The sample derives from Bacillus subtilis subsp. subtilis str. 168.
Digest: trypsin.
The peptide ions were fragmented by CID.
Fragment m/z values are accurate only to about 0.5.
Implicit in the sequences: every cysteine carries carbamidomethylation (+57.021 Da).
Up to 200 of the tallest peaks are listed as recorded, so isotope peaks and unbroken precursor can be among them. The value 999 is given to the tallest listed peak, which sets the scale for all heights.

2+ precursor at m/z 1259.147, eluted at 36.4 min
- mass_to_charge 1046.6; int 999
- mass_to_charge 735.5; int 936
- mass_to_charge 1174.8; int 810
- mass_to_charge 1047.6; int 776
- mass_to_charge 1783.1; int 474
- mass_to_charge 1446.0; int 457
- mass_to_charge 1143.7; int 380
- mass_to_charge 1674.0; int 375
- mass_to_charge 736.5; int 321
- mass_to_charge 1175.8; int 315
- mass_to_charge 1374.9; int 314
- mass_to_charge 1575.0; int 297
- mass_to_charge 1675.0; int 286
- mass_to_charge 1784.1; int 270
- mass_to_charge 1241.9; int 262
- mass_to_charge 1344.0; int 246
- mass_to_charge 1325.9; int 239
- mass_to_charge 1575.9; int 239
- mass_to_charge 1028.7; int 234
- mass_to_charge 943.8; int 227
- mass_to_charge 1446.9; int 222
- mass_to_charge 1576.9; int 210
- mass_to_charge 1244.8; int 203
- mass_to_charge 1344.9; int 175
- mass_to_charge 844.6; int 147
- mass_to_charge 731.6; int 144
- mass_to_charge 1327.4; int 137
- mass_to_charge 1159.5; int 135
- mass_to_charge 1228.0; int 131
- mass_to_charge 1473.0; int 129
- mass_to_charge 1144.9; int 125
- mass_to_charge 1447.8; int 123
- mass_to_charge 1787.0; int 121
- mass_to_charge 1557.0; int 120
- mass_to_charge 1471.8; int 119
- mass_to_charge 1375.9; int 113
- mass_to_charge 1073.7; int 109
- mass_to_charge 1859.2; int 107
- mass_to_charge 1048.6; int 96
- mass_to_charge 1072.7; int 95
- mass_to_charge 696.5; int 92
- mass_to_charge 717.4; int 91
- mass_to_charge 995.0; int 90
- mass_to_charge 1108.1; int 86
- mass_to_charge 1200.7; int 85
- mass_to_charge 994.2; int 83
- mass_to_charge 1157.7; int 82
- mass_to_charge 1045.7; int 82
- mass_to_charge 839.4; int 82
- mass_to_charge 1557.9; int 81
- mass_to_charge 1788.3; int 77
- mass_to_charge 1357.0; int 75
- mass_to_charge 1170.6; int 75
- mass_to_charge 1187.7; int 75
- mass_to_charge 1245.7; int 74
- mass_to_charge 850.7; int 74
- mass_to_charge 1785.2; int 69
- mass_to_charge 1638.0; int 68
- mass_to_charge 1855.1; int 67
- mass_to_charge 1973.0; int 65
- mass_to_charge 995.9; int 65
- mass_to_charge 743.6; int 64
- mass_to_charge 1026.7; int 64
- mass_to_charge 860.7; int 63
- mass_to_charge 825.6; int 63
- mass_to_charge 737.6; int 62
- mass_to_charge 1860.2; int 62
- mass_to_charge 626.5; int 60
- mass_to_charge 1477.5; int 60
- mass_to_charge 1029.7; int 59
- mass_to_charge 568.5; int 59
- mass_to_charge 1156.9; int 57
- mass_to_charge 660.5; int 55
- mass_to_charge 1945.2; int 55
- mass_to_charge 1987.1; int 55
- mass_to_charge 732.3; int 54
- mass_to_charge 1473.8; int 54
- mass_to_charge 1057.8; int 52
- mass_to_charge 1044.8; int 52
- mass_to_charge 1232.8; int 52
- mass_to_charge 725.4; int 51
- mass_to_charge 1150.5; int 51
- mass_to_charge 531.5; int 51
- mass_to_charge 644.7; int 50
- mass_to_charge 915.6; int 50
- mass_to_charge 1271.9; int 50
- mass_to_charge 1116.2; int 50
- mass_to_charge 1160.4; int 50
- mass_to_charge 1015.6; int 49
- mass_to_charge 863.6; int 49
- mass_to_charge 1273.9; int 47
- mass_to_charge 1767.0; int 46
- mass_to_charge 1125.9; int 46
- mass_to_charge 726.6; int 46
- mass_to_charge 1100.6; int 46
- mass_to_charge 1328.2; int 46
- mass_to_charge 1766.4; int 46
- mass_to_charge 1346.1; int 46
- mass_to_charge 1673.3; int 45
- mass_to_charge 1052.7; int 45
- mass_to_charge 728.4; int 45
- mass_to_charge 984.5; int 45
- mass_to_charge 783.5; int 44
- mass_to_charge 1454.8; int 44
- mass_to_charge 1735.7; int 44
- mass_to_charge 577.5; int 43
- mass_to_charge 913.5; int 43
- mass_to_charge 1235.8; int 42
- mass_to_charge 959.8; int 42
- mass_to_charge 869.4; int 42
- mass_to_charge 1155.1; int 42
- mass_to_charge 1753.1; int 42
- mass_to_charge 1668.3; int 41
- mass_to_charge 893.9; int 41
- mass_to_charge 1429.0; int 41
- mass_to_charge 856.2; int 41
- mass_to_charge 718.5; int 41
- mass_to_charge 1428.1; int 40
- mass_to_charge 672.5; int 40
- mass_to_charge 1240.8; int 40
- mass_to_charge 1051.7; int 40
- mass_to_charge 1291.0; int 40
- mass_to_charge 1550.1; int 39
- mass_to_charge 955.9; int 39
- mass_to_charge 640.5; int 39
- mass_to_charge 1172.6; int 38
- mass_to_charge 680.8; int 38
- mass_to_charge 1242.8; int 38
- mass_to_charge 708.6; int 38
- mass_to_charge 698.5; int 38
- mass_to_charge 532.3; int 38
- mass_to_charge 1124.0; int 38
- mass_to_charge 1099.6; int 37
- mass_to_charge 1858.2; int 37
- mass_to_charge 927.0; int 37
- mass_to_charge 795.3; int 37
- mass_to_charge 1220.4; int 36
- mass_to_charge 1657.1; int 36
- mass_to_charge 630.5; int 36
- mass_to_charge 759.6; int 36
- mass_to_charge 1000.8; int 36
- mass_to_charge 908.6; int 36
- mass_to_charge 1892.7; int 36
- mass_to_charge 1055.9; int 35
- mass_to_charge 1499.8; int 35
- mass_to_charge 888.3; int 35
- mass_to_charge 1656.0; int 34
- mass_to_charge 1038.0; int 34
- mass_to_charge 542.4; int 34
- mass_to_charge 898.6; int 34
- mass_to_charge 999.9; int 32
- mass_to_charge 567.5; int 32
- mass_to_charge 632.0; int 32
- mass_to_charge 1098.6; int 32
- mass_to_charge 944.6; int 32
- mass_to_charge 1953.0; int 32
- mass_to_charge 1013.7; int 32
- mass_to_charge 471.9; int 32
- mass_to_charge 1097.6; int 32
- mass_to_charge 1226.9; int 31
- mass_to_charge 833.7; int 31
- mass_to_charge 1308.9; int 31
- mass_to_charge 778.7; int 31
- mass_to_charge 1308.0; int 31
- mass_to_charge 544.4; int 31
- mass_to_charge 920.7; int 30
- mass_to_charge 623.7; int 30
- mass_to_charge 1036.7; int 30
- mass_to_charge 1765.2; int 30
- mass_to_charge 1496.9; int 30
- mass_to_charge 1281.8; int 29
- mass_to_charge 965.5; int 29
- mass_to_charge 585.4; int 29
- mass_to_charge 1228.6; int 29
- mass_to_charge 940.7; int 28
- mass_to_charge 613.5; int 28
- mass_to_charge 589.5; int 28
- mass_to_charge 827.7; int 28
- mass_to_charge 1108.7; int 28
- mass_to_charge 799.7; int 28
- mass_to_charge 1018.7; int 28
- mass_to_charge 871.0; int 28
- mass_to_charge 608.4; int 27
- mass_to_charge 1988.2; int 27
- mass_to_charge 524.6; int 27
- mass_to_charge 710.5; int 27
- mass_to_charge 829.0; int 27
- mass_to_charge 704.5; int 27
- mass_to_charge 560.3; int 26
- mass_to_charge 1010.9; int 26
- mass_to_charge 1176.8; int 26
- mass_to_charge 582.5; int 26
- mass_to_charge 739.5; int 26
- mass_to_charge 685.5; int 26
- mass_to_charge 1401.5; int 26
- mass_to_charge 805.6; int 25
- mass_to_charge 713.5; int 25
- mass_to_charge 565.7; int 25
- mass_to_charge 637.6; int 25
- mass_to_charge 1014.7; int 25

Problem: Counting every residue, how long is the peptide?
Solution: 24 residues long.

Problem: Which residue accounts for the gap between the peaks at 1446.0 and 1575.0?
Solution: The observed gap, 129.0, agrees with the residue mass of glutamate (E), 129.0.

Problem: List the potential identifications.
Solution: SISKDEAIVEATVKPVDASSLSDR
Estimated confidence: 0.99
Competing matches: n/a

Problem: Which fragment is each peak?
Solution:
ion	m/z
b5	531.5
y5	577.5
b6	660.5
b7-H2O	713.5
y7-H2O	717.4
b7	731.6
y7	735.5
y7 isotope	736.5
b8	844.6
b9	943.8
b9 isotope	944.6
y19++	994.2
y10-H2O	1028.7
y10	1046.6
y10 isotope	1047.6
b10	1072.7
b11	1143.7
y11-NH3	1157.7
y22++	1159.5
y11	1174.8
y11 isotope	1175.8
b12	1244.8
b12 isotope	1245.7
y12	1273.9
b13-H2O	1325.9
b13	1344.0
b13 isotope	1344.9
y13	1374.9
y13 isotope	1375.9
y14	1446.0
y14 isotope	1446.9
b14	1471.8
b14 isotope	1473.0
y15-H2O	1557.0
y15	1575.0
y15 isotope	1575.9
y16-H2O	1656.0
y16-H2O isotope	1657.1
y16	1674.0
y16 isotope	1675.0
b17	1783.1
b17 isotope	1784.1
y17	1787.0
y18	1858.2
y19	1987.1
y19 isotope	1988.2

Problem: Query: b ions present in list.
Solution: b5, b6, b7, b8, b9, b10, b11, b12, b13, b14 and b17.

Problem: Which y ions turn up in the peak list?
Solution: y5, y7, y10, y11, y12, y13, y14, y15, y16, y17, y18, y19 and y22.

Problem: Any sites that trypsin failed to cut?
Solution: After K4; 1 in total.